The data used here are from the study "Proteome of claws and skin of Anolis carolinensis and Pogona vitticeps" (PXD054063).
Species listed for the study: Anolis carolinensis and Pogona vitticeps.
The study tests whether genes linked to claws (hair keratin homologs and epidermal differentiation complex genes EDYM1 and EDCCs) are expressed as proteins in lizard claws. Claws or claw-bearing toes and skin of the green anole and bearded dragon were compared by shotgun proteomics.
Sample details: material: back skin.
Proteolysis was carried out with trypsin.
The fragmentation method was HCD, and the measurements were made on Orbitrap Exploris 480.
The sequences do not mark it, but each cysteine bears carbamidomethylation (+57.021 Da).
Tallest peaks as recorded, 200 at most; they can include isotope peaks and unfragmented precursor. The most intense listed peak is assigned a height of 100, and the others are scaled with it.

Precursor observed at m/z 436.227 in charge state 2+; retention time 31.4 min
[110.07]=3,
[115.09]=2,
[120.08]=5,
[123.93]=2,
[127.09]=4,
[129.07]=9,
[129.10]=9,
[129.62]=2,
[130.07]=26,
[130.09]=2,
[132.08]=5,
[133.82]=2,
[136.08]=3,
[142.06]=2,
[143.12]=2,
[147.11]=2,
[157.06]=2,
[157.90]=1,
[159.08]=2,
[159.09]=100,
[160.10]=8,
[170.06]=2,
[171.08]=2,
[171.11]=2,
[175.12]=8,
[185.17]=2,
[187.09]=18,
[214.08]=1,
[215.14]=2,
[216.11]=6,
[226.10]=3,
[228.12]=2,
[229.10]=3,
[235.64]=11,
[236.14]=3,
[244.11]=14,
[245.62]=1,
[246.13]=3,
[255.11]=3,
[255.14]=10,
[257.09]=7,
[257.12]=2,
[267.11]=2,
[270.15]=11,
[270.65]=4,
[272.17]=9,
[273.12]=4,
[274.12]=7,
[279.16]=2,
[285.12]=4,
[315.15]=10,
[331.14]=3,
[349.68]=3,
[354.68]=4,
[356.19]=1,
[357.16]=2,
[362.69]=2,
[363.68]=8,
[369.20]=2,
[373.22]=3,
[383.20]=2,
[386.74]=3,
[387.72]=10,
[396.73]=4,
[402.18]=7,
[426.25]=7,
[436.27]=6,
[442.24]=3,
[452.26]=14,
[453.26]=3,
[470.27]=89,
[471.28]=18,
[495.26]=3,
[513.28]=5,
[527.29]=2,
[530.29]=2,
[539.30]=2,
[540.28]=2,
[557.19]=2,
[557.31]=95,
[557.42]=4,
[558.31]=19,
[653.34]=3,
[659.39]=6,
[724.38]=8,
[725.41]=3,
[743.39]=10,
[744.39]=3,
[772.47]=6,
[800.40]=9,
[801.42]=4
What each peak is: y1 (175.12), y2 (272.17), y3 (373.22), y4 (470.27), y4++ (235.64), y5 (557.31), y5++ (279.16), y6 (743.39), y7 (800.40), b2 (129.07), b3 (315.15), b4 (402.18), y2-NH3 (255.14), y3-NH3 (356.19), y4-H2O (452.26), y5-H2O (539.30), y5-NH3 (540.28), y5-H2O++ (270.15), y6-NH3++ (363.68), internal GW-CO (216.11), internal GW (244.11), internal WS-CO (246.13), internal WS (274.12), internal GWS (331.14), imm W (159.09), imm W 13C (160.10), y4++ 13C (236.14), y5-H2O++ 13C (270.65), y4-H2O 13C (453.26), y4 13C (471.28), y5 13C (558.31), y6 13C (744.39)
Rank 1: AGWSPTPR
ID confidence: firm
Modifications: none; Theoretical neutral mass: 870.4348 Da; Matched intensity: 69%; Protein's organism: Pogona vitticeps; Neutral mass: 870.439 Da; Order not shown by the fragments: none